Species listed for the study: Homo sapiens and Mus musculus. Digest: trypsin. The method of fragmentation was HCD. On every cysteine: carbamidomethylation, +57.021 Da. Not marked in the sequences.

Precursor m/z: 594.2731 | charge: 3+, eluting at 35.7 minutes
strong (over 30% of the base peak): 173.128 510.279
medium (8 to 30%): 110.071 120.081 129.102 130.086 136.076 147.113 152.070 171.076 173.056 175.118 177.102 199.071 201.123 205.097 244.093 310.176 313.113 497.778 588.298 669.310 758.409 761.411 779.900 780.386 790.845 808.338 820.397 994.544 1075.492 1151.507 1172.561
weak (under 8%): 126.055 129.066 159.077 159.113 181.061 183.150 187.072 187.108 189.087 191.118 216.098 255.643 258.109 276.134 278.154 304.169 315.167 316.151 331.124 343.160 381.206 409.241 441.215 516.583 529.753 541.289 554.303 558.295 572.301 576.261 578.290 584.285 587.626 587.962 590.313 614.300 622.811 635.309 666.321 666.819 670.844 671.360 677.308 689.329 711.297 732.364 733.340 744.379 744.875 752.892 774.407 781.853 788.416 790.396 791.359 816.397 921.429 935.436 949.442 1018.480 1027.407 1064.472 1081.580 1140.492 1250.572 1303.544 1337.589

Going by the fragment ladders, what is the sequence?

Converting the precursor at m/z 594.2731 (3+) to neutral mass gives 1779.797 Da.

y ladder, read from the C-terminal end, beginning with water plus a proton (19.018):
y1 147.113: +128.095 = K
y2 278.154: +131.041 = M
y3 441.215: +163.061 = Y
y4 554.303: +113.088 = L/I
y6 820.397: +266.094 = possibly E + H (order not shown)
y7 935.436: +115.039 = maybe D
y8 1064.472: +129.036 = E
y9 1151.507: +87.035 = S
y10 1250.572: +99.065 = V
y11 1337.589: +87.017 = S
From the last y ion up to MH+: 443.22 = a stretch that the mass alone does not identify

b series (read from the N-terminus; start 1.007, a proton):
b2 201.123: +200.116 = possibly L/I + S, or T + V (order not shown)
b3 316.151: +115.028 = D

The complement of y 1337.589 lies 128.07 from b 316.151: possibly Q, or A + G (order not shown)

Combined: <gap 200.116>D<gap 128.07>SVSE<gap 115.039><gap 266.094>LYMK. These steps give only the mass of each gap. Mass does not tell L from I, so L stands for either.

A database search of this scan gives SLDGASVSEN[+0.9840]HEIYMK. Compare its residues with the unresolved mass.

SL weighs 200.116, for the gap of 200.116.
GA weighs 128.059, for the gap of 128.07.
N[+0.9840] weighs 115.027, for the gap of 115.039.
HE weighs 266.102, for the gap of 266.094.
Peptide mass: 1779.799 Da (calculated).

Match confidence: confident, 98%
Fragment matches:
- a2, 173.128
- y9, 1151.507
- internal DGA, 244.093
- y1, 147.113
- b2, 201.123
- y1-H2O, 129.102
- immonium Y, 136.076
- y14^2, 790.845
- y1-NH3, 130.086
- y11^2, 669.310
- immonium H, 110.071
- y6, 820.397
- internal GASV, 315.167
- y7, 935.436
- y9^2, 576.261
- y13^2, 733.340
- y2, 278.154
- y11, 1337.589
- y3, 441.215
- y5-NH3, 666.321
- y8, 1064.472
- y10, 1250.572
- b3, 316.151
- internal GAS, 216.098
- y14-H2O^2, 781.853
- internal DGAS, 331.124
- y4, 554.303